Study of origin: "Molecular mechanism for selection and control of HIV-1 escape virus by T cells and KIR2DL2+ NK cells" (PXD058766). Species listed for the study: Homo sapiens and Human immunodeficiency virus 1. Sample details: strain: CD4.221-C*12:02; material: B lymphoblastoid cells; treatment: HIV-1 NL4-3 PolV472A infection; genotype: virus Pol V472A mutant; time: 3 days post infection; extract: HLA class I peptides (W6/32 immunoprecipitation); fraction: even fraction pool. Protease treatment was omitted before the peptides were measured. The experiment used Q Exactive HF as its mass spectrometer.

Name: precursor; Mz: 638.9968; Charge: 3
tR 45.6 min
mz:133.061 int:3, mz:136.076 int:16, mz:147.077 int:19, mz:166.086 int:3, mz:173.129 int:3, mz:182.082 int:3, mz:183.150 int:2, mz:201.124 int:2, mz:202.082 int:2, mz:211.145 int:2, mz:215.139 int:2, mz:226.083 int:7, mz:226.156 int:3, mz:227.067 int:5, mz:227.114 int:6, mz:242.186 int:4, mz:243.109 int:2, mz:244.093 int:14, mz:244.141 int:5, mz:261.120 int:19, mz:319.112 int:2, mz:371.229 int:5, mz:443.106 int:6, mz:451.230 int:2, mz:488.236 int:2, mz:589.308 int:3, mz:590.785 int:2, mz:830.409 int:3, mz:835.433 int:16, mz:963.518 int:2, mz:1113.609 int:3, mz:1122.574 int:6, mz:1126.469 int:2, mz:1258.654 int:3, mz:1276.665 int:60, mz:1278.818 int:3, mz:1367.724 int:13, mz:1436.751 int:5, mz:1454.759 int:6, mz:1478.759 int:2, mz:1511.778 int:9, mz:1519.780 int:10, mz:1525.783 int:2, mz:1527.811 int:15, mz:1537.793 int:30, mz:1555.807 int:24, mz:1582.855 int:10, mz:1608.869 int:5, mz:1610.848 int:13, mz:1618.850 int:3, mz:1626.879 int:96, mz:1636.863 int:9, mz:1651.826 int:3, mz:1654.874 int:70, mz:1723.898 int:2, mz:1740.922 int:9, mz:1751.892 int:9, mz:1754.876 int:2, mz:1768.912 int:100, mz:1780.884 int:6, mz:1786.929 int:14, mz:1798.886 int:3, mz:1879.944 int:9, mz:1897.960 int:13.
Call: SRPTFFARKFESTVNQ, 99%
Modified residues: none
Error: -3.2 ppm
Backbone bonds with an ion: 8 of 15
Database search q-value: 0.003
Protein match: Xylosyltransferase 2 (XYLT2, Q9H1B5)
Species: Homo sapiens
Annotated peaks: 147.077: y1; 173.129: int(TV-28); 201.124: int(TV); 227.114: b2-17; 243.109: y2-18; 244.093: y2-17; 244.141: b2; 261.120: y2; 589.308: b5; 963.518: b8; 1367.724: b11; 1436.751: b12-18; 1454.759: b12; 1527.811: a13; 1537.793: b13-18; 1555.807: b13; 1626.879: a14; 1636.863: b14-18; 1654.874: b14; 1740.922: a15; 1751.892: b15-17; 1768.912: b15